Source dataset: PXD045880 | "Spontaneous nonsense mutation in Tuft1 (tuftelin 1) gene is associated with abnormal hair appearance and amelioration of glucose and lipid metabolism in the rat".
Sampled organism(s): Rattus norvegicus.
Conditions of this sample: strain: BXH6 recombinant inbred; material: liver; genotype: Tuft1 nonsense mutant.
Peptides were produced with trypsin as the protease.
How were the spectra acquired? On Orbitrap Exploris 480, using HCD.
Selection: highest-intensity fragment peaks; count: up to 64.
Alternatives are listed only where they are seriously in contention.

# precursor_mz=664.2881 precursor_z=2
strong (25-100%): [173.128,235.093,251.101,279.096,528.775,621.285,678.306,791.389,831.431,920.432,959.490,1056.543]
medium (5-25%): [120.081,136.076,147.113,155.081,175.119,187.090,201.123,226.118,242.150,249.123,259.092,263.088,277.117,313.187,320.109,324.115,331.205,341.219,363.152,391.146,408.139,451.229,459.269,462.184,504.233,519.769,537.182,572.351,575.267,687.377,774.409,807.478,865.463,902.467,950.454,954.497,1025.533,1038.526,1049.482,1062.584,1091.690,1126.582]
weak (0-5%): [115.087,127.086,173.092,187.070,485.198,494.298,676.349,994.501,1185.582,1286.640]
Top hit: DYEEIGPSIC(mmts)R
Certainty: secure
Other possibilities: none close
Explained intensity: 34%
Bond coverage: 7 of 10
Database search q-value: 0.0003
Ion assignments:
y6: 678.306
a2: 251.101
y7: 791.389
y5: 621.285
b2: 279.096
y8: 920.432
y9: 1049.482
b3: 408.139
b4: 537.182
y1: 175.119
imm. Y: 136.076
y2: 324.115
Apparently also in the isolation window: TVTAM(ox)DVVYALK, 2+, precursor 663.86. Ions: y1 147.113, b2 201.123, y4 494.298, y8 954.497, y9 1025.533, y10 1126.582